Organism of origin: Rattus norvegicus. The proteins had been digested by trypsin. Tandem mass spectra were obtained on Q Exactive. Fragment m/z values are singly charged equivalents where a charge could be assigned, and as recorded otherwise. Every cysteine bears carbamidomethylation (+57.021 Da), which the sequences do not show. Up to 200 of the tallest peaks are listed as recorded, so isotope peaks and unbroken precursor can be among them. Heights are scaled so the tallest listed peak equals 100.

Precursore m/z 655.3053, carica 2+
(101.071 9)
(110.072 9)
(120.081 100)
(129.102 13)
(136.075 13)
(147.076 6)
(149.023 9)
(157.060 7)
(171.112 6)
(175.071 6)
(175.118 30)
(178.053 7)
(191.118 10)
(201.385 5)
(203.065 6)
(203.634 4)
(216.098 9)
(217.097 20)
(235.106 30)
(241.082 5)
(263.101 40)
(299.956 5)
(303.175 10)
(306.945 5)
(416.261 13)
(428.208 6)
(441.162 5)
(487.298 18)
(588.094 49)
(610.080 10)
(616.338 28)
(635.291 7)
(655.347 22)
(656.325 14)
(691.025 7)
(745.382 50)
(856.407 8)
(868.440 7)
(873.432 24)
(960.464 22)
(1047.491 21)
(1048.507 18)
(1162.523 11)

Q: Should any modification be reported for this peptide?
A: No reportable modification.

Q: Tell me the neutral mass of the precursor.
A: Evaluating 2 × (m/z − 1.00728) gives 1308.596 Da.

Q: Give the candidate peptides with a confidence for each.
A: FDSSQEEALQR
Confidence in the match: 0.99
Close rivals: nothing close

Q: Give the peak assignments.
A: 101.071: imm. Q, 120.081: imm. F, 147.076: SS-CO internal, 157.060: SS-H2O internal, 175.071: SS internal, 175.118: y1+, 203.065: DS internal, 216.098: SQ internal, 235.106: a2+, 263.101: b2+, 303.175: y2+, 416.261: y3+, 487.298: y4+, 616.338: y5+, 745.382: y6+, 856.407: y7-NH3+, 873.432: y7+, 960.464: y8+, 1047.491: y9+, 1162.523: y10+

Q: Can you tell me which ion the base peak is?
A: Assignment for m/z 120.081: imm. F, i.e. the immonium ion of phenylalanine.